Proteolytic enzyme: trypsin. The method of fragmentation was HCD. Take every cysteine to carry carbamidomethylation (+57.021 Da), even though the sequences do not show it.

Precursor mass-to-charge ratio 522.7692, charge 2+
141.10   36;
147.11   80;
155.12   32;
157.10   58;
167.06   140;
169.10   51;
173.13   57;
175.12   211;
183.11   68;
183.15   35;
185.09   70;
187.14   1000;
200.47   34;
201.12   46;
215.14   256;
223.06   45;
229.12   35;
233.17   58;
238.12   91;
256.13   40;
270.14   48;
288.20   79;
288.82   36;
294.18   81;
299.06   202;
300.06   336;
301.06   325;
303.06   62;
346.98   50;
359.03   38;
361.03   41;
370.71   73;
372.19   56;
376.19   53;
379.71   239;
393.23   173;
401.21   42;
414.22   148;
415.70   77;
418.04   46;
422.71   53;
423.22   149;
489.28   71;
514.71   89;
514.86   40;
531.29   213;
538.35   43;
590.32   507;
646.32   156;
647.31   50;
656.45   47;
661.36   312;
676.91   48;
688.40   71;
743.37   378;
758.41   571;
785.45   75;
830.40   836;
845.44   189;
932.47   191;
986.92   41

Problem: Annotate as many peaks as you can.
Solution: y(1) at 175.12, y(2) at 288.20, y(4) at 531.29, y(5) at 646.32, y(6) at 743.37, y(6)(2+) at 372.19, y(7) at 830.40, y(7)(2+) at 415.70, b(2) at 215.14, a(2) at 187.14

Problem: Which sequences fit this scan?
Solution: TISPDNEIR, probability 99%

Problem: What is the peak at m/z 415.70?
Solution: m/z 415.70 is due to y(7)(2+), that is, the last 7 residues (SPDNEIR), charge 2+.

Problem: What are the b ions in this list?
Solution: b2.

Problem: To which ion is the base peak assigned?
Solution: The m/z 187.14 peak is a(2), meaning the first 2 residues (TI), charge 1+, minus CO.